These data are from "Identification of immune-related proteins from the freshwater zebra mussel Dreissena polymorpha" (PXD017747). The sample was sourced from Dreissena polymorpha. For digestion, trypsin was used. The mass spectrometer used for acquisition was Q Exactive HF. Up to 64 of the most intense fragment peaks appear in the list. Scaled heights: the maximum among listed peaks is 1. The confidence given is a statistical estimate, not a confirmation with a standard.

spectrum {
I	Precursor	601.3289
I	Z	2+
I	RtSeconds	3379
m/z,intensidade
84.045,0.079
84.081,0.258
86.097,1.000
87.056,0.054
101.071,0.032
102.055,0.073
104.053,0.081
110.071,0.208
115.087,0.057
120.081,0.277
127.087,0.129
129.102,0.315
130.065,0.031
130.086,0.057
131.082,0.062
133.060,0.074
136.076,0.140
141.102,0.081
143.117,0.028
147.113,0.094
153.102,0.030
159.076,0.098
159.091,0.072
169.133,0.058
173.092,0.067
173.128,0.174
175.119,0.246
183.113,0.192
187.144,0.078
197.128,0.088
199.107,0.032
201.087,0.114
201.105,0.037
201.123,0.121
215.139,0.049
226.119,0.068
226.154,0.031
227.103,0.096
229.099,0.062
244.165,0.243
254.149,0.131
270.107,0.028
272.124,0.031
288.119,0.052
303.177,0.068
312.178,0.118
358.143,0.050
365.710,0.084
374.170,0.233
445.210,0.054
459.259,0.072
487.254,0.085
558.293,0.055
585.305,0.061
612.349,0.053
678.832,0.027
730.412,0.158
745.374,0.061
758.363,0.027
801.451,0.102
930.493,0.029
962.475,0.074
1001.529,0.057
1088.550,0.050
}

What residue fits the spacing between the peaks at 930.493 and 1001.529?
The step is 71.036; alanine (A) has residue mass 71.037 and matches it.

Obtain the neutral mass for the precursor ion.
The neutral mass is 1200.643 Da, from (m/z − 1.00728) × 2.

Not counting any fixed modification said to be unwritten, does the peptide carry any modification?
No, nothing to report.

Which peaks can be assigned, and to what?
- y1 +K, 147.113
- y2 +P, 244.165
- y6, 730.412
- y6^2+, 365.710
- y7 +A, 801.451
- y8 +E, 930.493
- y9 +A, 1001.529
- b2 +LS, 201.123
- y1-18, 129.102
- y1-17, 130.086
- y2-18, 226.154
- b2-18, 183.113
- b3-18, 254.149
- a2, 173.128
- internal SA-28, 131.082
- internal SA, 159.076
- internal AE-28, 173.092
- internal PE-28, 199.107
- internal AE, 201.087
- internal PE, 227.103
- internal SAE-18, 270.107
- internal AEA, 272.124
- internal SAE, 288.119
- internal PEF, 374.170
- internal APEF, 445.210
- internal PEFI, 487.254
- E-18 immonium, 84.045
- K-17 immonium, 84.081
- L/I immonium, 86.097
- E immonium, 102.055
- F immonium, 120.081

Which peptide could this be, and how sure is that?
LSAEAPEFIPK, probability 99%

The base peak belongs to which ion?
The peak at m/z 86.097 comes from L/I immonium, that is, the immonium ion of leucine or isoleucine.